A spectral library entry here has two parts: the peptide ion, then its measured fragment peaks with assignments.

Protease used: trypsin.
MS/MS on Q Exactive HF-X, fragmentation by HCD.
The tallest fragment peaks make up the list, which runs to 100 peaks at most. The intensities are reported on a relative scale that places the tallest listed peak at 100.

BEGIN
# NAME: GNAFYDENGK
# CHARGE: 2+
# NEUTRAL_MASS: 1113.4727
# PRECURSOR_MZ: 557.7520
m/z	Intensity	Annotation
104.055	10.7
110.073	3.9
115.052	3.3
120.083	31.2	immonium F
127.052	22.8
129.104	45.5	y1-H2O
130.088	6.3	y1-NH3
136.078	15.8	immonium Y
141.104	2.4
143.120	3.6
144.079	4.7	a2
147.115	19.3	y1
155.047	23.9	b2-NH3
158.095	3.6
166.089	2.7
169.136	4.9
172.074	100.0	b2
175.121	18.6
187.111	3.0	y2-NH3
191.120	15.8	internal AF-CO
197.131	8.7
198.090	21.3
199.184	2.5
201.072	5.0
201.126	5.8
204.137	11.8	y2
215.117	4.0	a3
215.142	2.5
216.101	5.5	internal EN-CO
219.116	5.8	internal AF
225.102	4.8	b3-H2O
225.127	3.3
226.085	14.9	b3-NH3
229.068	3.8
242.190	7.5
243.112	51.7	b3
244.095	11.4	internal EN
246.094	11.7
246.185	11.2
283.146	6.0
294.149	4.5
298.089	9.2
300.954	3.3
301.156	5.7	y3-NH3
312.160	23.9
315.118	10.0
318.182	18.5	y3
327.149	4.0
343.239	50.6
344.179	3.2
345.160	45.3
357.256	5.9
358.112	16.9
359.124	3.3	internal DEN
361.213	7.8
362.183	4.9
363.163	2.7	y6++
371.236	2.5
373.155	6.6	b4-NH3
375.140	3.1
383.238	8.6
390.182	2.8	b4
408.148	3.1	internal YDE
409.178	4.5
411.230	14.3
412.184	5.1
416.152	2.4
425.191	3.4
426.203	3.2
427.132	2.6
427.190	7.0
429.213	8.7	y4-H2O
430.202	4.0	y4-NH3
436.700	2.5	y7++
442.309	7.3
443.202	12.0
444.159	3.0
447.226	18.3	y4
449.754	3.2
471.197	5.1
500.804	9.1
503.210	2.6
512.223	2.4
522.195	3.0
526.236	2.7
527.221	2.9
530.237	4.4
539.308	9.1
540.211	11.0
545.230	6.3	y5-NH3
562.255	37.4	y5
707.313	4.4	y6-H2O
708.286	7.9
725.320	94.9	y6
742.454	3.4
743.465	6.0
855.364	3.6	y7-NH3
871.506	5.7
872.370	40.1
943.430	21.9	y8
END
Match confidence: 0.99

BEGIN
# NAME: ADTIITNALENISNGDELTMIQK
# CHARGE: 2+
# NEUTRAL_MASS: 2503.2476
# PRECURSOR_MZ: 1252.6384
m/z	Intensity	Annotation
120.082	7.6
129.104	10.1	y1-H2O
147.115	9.9	y1
183.151	5.5
187.147	9.6	internal TI-CO
215.142	15.1	internal TI
219.116	10.6
240.137	7.6
242.153	8.3	internal IQ
257.165	19.3	y2-H2O
258.148	31.5	y2-NH3
270.112	24.3	b3-H2O
275.175	39.6	y2
287.139	11.1	internal TNA
288.123	49.1	b3
288.205	6.6
300.916	7.5
300.959	6.3
312.159	5.6	internal DTI-H2O
328.228	7.0	internal TII
329.187	6.4	internal ITN
330.170	5.4	internal DTI
355.205	16.0
373.215	22.8	a4
383.198	56.1	b4-H2O
388.261	46.5	y3
400.226	14.7	internal ITNA
401.209	71.8	b4
484.255	8.1
486.300	12.8	a5
496.283	13.8	b5-H2O
502.258	6.6
513.314	7.1
514.294	27.9	b5
519.303	45.1	y4
529.271	6.2
532.207	7.7
581.261	6.2
597.334	14.5	b6-H2O
614.359	6.3
615.346	15.0	b6
620.352	43.5	y5
621.364	10.8
631.279	11.8
643.319	6.7
649.294	8.4
669.330	9.6
670.312	8.0
687.340	9.6
694.348	10.0
711.378	9.3	b7-H2O
712.368	10.9
729.387	9.5	b7
730.371	8.7
733.438	21.4	y6
739.362	7.6
742.875	14.1
743.377	14.3
748.370	5.7
756.402	11.7
765.395	13.0
782.417	19.6	b8-H2O
783.405	22.8	b8-NH3
800.425	48.3	b8
862.481	19.5	y7
863.499	6.3
895.509	8.1	b9-H2O
896.489	12.8	b9-NH3
897.481	5.8
913.516	10.5	b9
942.479	7.2
943.451	5.7
977.531	8.4
1025.524	8.4	b10-NH3
1034.531	29.5	y9
1036.558	6.3
1042.561	8.6	b10
1043.542	6.2	y19-H2O++
1074.562	5.5
1139.568	5.5	b11-NH3
1148.577	24.6	y10
1156.600	6.9	b11
1217.602	6.3	y11-H2O
1218.591	7.3	y11-NH3
1235.612	100.0	y11
1240.775	27.8
1269.685	19.6	b12
1341.823	21.2
1348.700	20.3	y12
1440.889	15.4
1462.742	36.6	y13
1539.955	5.7
1574.767	10.2	y14-NH3
1591.785	33.1	y14
1704.870	23.3	y15
1706.839	7.2
1775.928	9.2
1889.948	7.3	y17
1890.928	6.7
1991.004	6.8	y18
END
Match confidence: 0.90